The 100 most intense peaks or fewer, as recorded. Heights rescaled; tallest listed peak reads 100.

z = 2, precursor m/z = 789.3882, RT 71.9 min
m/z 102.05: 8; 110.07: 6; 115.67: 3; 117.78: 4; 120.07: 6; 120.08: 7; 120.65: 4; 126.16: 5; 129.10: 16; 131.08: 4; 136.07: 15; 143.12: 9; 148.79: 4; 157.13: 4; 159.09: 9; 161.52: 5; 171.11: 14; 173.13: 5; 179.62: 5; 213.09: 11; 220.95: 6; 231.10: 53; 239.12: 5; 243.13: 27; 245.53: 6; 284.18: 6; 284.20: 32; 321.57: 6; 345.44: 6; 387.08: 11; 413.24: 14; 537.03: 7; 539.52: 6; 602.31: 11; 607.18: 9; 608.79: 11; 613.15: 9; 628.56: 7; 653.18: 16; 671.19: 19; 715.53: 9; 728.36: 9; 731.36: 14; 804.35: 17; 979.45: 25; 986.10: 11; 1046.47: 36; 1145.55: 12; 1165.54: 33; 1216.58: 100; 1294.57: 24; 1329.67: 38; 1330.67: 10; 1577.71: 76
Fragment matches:
120.07  y1 +T
979.45  y9
1165.54  y10 +W
1294.57  y11 +E
171.11  b2 +GL
284.20  b3 +L
413.24  b4 +E
728.36  b6 +WE
1145.55  b10
1216.58  b11 +A
608.79  b11(2+)
1329.67  b12 +L
102.05  y1-18
231.10  y2-18
143.12  a2
243.13  internal LE
159.09  immonium W
1330.67  b12 13C
Possible peptides:
  GLLEWESKSDALET (prob. 99%)
Elemental formula: C69H108N16O26; Precursor error: -0.1 ppm; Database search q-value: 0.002; Source protein: Heterogeneous nuclear ribonucleoprotein L (HNRNPL, P14866); Order not shown by the fragments: G1-L2, S7-D10

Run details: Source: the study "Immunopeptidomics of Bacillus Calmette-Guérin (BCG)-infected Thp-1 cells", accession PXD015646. Experimental condition: organism: Homo sapiens infected with Mycobacterium bovis BCG; strain: THP-1; material: macrophage-like cells (PMA-differentiated); treatment: infection with BCG-GFP; extract: HLA class I-bound peptides (W6/32 immunoprecipitation); fraction: pooled odd HPLC fractions. Proteolytic digestion was not part of the sample preparation. Spectra were acquired on Orbitrap Fusion Lumos.